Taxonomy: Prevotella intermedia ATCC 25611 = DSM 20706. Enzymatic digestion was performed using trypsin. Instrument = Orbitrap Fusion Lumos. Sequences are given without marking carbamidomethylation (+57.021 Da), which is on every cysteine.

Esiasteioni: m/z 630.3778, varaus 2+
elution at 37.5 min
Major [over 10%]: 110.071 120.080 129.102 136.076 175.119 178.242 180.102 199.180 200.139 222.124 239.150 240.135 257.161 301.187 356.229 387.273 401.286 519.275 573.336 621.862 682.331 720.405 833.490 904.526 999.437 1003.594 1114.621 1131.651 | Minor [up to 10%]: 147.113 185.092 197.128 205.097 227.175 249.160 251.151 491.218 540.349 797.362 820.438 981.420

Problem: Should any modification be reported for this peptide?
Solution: No.

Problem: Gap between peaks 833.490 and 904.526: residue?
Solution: The spacing of 71.036 matches alanine (A), whose residue mass is 71.037.

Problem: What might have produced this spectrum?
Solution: KQVALFADIVR
Certainty: high

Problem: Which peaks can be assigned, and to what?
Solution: 120.08: imm F | 175.12: y1 | 239.15: b2-H2O | 240.14: b2-NH3 | 257.16: b2 | 356.23: b3 | 387.27: y3 | 540.35: b5 | 573.34: y5 | 621.86: precursor-NH3++ | 720.41: y6 | 833.49: y7 | 904.53: y8 | 1003.59: y9 | 1114.62: y10-NH3 | 1131.65: y10

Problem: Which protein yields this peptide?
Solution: Serine/threonine protein phosphatase (CTM58_12420, A0A2M8M348), residues 237 to 247 (other genes whose proteins hold it: 12).

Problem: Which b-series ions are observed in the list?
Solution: b2, b3 and b5.